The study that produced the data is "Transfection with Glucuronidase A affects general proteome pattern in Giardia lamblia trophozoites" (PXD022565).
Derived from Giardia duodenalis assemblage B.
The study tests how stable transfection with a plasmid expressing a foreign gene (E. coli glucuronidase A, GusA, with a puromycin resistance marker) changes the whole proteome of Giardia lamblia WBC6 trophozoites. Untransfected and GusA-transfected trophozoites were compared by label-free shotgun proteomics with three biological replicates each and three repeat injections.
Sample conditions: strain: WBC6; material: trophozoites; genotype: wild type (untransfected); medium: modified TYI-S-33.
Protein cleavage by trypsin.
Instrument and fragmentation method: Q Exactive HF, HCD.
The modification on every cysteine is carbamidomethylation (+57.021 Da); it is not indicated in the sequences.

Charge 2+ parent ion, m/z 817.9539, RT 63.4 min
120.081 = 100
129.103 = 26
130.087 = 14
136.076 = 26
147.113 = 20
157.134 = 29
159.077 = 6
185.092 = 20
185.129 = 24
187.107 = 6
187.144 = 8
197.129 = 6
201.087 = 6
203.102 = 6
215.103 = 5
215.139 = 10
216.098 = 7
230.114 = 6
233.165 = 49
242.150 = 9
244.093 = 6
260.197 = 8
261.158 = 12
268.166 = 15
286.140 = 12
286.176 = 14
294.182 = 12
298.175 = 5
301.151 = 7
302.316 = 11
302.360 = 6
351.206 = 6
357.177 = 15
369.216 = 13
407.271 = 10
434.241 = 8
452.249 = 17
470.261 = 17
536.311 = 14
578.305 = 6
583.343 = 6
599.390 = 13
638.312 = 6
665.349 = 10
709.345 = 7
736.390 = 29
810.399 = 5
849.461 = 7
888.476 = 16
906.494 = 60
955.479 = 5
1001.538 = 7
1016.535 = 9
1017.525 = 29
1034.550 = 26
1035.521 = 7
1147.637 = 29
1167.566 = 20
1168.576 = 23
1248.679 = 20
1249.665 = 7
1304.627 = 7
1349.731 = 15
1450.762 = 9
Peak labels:
ion	m/z
y1+ +K	147.113
y2+ +L	260.197
y3+ +F	407.271
y4+ +E	536.311
y5+ +E	665.349
y6+ +A	736.390
y7+ +I	849.461
y8+ +G	906.494
y9+ +Q	1034.550
y10+ +L	1147.637
y11+ +T	1248.679
y12+ +T	1349.731
y13+ +T	1450.762
b2+ +AL	185.129
b3+ +T	286.176
y1-H2O+	129.103
y1-NH3+	130.087
y8-H2O+	888.476
y9-H2O+	1016.535
y9-NH3+	1017.525
b3-H2O+	268.166
b4-H2O+	369.216
b5-H2O+	470.261
b6-H2O+	583.343
a2+	157.134
int TT-H2O	185.092
int LT-CO	187.144
int LT-H2O	197.129
int AE	201.087
int TT	203.102
int LT	215.139
int FL-CO	233.165
int LQ	242.150
int FL	261.158
immonium F	120.081
Suggested sequence: ALTTTLQGIAEEFLK
Estimated confidence: 0.99
Mods: none | Chemical formula: C74H123N17O24 | Calculated mass: 1633.8927 Da | Intensity explained: 72% | Bond coverage: 13 of 14 | Order not fixed by the main ion series: A1-L2